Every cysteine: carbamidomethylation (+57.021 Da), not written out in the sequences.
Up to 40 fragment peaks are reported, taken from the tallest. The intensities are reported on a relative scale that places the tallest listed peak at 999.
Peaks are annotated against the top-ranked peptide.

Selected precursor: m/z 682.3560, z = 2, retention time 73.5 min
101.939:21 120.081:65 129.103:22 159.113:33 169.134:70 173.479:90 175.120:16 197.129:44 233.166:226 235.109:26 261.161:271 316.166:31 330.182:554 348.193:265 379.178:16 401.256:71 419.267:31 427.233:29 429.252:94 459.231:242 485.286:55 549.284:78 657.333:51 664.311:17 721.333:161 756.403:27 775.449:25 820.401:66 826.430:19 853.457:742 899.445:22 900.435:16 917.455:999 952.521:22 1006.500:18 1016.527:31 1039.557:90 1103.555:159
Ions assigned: 175.120 y1 +R, 379.178 y3 +M[+15.9949]G, 549.284 y5 +AV, 664.311 y6 +D, 721.333 y7 +G, 820.401 y8 +V, 917.455 y9 +P, 459.231 y9++, 1016.527 y10 +V, 1103.555 y11 +S, 261.161 b2 +IF, 348.193 b3 +S, 485.286 y5-CH4SO, 657.333 y7-CH4SO, 756.403 y8-CH4SO, 853.457 y9-CH4SO, 899.445 y9-H2O, 900.435 y9-NH3, 427.233 y9-CH4SO++, 952.521 y10-CH4SO, 1039.557 y11-CH4SO, 330.182 b3-H2O, 429.252 b4-H2O, 233.166 a2, 169.134 int(VP-CO), 197.129 int(VP), 235.109 int(FS), 120.081 F immonium
Match: IFSVPVGDAVM[+15.9949]GR (0.99)
Formula: C60H98N16O18S
Calculated mass: 1362.6966 Da
Mass error: +0.6 ppm
Explained intensity: 92%
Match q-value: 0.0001
Protein: ATP synthase subunit alpha (atpA, Q72E02)
Position in protein: 94-106
Organism: Nitratidesulfovibrio vulgaris

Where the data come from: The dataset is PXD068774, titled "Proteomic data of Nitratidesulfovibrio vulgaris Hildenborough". Sampled organism(s): Nitratidesulfovibrio vulgaris str. Hildenborough. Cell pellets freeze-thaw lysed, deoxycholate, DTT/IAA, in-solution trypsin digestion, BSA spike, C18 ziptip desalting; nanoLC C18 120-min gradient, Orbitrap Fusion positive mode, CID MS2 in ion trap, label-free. Conditions of this sample: strain: Hildenborough DSM 644; material: whole cell pellet; treatment: no sulfamethoxazole; dose: 0 µM; medium: hydrogen, acetate, sulfate; time: day 31, late stationary phase; extract: tryptic digest of crude extract. Proteins were subjected to digestion with trypsin. Note that the data were acquired on Orbitrap Fusion with HCD fragmentation.